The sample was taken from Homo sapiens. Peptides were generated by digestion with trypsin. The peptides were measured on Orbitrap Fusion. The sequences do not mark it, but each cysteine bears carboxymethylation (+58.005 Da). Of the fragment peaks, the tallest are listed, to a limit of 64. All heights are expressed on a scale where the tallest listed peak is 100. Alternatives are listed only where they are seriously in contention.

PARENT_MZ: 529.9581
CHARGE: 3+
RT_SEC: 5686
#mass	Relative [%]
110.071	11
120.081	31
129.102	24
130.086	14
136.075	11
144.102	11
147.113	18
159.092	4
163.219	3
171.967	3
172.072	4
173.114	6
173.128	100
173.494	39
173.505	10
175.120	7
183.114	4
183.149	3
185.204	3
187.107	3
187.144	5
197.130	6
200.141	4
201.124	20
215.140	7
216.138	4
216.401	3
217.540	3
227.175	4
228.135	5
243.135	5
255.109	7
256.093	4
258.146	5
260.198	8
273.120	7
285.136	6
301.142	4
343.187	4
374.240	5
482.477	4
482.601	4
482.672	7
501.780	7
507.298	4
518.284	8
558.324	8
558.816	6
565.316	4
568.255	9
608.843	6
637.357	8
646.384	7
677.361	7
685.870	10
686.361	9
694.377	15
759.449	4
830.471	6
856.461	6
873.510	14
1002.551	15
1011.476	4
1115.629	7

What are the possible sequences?
SLNGTIENLKEELK
How sure: very high

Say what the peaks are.
- y1-H2O, 129.102
- y1-NH3, 130.086
- y1, 147.113
- internal NG, 172.072
- a2, 173.128
- b2-H2O, 183.114
- internal TI-CO, 187.144
- internal TI-H2O, 197.130
- internal LN-CO, 200.141
- b2, 201.124
- internal TI, 215.140
- internal LN, 228.135
- internal IE, 243.135
- internal NGT-H2O, 255.109
- internal KE, 258.146
- y2, 260.198
- internal NGT, 273.120
- y8++, 501.780
- y4, 518.284
- y9++, 558.324
- y10++, 608.843
- y11++, 637.357
- y5, 646.384
- y12-NH3++, 685.870
- y12++, 694.377
- y7, 873.510
- y8, 1002.551
- y9, 1115.629

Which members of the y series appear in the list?
y1, y2, y4, y5, y7, y8, y9, y10, y11 and y12.